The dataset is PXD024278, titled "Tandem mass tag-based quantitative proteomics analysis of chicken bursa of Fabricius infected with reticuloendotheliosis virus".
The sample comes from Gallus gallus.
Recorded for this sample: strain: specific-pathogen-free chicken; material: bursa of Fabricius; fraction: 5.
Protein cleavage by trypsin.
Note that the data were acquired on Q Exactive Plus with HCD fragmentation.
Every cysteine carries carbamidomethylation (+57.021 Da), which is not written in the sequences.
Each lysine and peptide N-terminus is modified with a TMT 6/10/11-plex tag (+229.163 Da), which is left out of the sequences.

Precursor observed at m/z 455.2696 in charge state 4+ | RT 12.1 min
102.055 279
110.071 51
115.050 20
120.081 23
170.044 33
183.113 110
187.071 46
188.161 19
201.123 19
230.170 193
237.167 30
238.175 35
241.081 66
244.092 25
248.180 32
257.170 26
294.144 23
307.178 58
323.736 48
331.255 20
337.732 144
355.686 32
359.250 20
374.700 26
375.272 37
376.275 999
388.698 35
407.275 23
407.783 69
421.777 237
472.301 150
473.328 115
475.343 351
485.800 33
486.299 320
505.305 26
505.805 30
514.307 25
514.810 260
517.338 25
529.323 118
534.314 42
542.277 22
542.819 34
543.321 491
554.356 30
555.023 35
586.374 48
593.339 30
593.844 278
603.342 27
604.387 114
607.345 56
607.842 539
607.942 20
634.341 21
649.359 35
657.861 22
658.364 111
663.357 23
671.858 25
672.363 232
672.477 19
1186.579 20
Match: SKPAEGGEEVK
Assignment confidence: 99%
Calculated mass: 1817.0503 Da; Precursor error: -0.6 ppm; Explained intensity: 68%; From protein: Heterochromatin protein 1-binding protein 3 (HP1BP3, Q5ZM33); Protein positions: 55-65; Neutral mass: 1817.049 Da
What each peak is:
102.055 279 immonium E
110.071 51 ?
115.050 20 int(GG)
120.081 23 ?
170.044 33 ?
183.113 110 ?
187.071 46 int(EG)
188.161 19 ?
201.123 19 ?
230.170 193 tag ion
237.167 30 ?
238.175 35 y2^2
241.081 66 ?
244.092 25 int(EGG)
248.180 32 ?
257.170 26 ?
294.144 23 ?
307.178 58 ?
323.736 48 ?
331.255 20 ?
337.732 144 b2^2
355.686 32 ?
359.250 20 y1-NH3
374.700 26 ?
375.272 37 ?
376.275 999 y1
388.698 35 ?
407.275 23 ?
407.783 69 ?
421.777 237 b4^2
472.301 150 ?
473.328 115 ?
475.343 351 y2
485.800 33 ?
486.299 320 b5^2
505.305 26 ?
505.805 30 b6-H2O^2
514.307 25 ?
514.810 260 b6^2
517.338 25 ?
529.323 118 ?
534.314 42 b7-H2O^2
542.277 22 ?
542.819 34 ?
543.321 491 b7^2
554.356 30 ?
555.023 35 ?
586.374 48 y3-H2O
593.339 30 ?
593.844 278 ?
603.342 27 ?
604.387 114 y3
607.345 56 ?
607.842 539 b8^2
607.942 20 ?
634.341 21 ?
649.359 35 ?
657.861 22 ?
658.364 111 ?
663.357 23 b9-H2O^2
671.858 25 ?
672.363 232 b9^2
672.477 19 ?
1186.579 20 ?